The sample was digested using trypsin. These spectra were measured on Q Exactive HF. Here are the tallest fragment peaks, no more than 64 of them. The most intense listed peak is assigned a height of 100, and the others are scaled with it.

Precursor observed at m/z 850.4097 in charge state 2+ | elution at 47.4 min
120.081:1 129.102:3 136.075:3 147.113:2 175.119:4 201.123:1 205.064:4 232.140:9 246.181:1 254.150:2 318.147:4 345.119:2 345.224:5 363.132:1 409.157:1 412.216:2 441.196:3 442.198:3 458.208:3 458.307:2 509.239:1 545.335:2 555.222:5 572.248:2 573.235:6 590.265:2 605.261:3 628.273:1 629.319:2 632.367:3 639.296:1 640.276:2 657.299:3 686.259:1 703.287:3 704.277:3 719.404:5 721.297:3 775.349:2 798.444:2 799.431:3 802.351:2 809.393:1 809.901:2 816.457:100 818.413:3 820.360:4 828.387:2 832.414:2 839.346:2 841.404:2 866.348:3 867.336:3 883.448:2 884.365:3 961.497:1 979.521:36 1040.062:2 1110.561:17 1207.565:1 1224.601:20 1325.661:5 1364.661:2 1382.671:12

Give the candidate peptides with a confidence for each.
LGM[Oxidation]GTNMYPSSSLLGR [confident]

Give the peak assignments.
136.075: immonium Y
175.119: y1
201.123: internal-SL
205.064: internal-GM[Oxidation]
232.140: y2
254.150: b3-CH4SO
318.147: b3
345.224: y3
363.132: internal-GM[Oxidation]GT
409.157: internal-NMY
412.216: b5-CH4SO
458.208: b5-H2O
458.307: y4
545.335: y5
572.248: b6-H2O
573.235: b6-NH3
590.265: b6
632.367: y6
657.299: b7-CH4SO
703.287: b7-H2O
704.277: b7-NH3
719.404: y7
721.297: b7
798.444: y8-H2O
799.431: y8-NH3
816.457: y8
818.413: precursor-CH4SO++
820.360: b8-CH4SO
841.404: precursor-H2O++
866.348: b8-H2O
867.336: b8-NH3
884.365: b8
979.521: y9
1110.561: y10
1207.565: y11-NH3
1224.601: y11
1325.661: y12
1364.661: y13-H2O
1382.671: y13

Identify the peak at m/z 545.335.
It is y5 at m/z 545.335: the last 5 residues (SLLGR), charge 1+.

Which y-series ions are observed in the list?
y1, y2, y3, y4, y5, y6, y7, y8, y9, y10, y11, y12 and y13.

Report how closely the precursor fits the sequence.
The calculated m/z is 850.4107, so the error is -1.2 ppm.